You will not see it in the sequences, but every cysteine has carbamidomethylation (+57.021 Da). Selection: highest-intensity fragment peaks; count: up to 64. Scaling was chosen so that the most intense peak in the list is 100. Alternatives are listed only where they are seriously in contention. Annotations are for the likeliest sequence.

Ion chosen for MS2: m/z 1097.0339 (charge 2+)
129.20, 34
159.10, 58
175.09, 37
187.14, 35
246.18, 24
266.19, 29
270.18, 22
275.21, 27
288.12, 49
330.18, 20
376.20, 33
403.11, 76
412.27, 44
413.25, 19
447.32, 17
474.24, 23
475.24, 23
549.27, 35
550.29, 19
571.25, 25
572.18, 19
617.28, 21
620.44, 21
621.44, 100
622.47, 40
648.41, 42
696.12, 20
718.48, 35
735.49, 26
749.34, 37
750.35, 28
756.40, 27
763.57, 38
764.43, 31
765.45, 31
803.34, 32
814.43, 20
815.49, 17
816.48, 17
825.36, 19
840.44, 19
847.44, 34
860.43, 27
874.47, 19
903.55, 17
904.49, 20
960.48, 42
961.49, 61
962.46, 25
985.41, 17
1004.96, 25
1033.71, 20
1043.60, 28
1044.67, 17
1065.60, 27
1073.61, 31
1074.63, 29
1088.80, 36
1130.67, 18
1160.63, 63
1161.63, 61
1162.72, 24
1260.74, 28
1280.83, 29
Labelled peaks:
275.21  y(2)+ +KK
412.27  y(3)+ +H
549.27  y(4)+ +H
620.44  y(5)+ +A
749.34  y(6)+ +E
903.55  y(8)+ +GP
960.48  y(9)+ +G
1073.61  y(10)+ +L
1160.63  y(11)+ +S
696.12  y(13)++ +MV
860.43  y(16)++ +DVD
187.14  b(2)+ +SV
288.12  b(3)+ +T
474.24  b(5)+ +GE
803.34  b(8)+ +DVD
129.20  y(1)-H2O+
270.18  b(3)-H2O+
571.25  b(6)-H2O+
159.10  a(2)+
Peptide: SVTGEDVDMVSLGGPEAHHKK [99%]
Mods: none
Molecular formula: C92H149N27O33S
Precursor mass error: +0.0 ppm
Share of listed intensity explained: 32%
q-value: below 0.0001
Source protein: Propionyl-CoA carboxylase beta chain (MSMEG_4329, A0R0B6)
Position in protein: 167-187
Species: Mycolicibacterium smegmatis
Precursor neutral mass: 2192.053 Da
Order taken from the database: S1-V2, G4-E5, D6-D8, M9-V10, G14-P15

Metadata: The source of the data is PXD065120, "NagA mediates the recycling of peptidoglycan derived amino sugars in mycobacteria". This one is from Mycolicibacterium smegmatis. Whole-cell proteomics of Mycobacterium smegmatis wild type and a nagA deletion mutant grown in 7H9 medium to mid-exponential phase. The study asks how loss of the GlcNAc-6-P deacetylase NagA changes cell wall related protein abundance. Experimental condition: material: whole cells; medium: Middlebrook 7H9; time: mid-exponential phase (OD600 0.8); genotype: wild type. Protease used: trypsin. MS instrument: Orbitrap Fusion. Fragment m/z values are accurate only to about 0.5.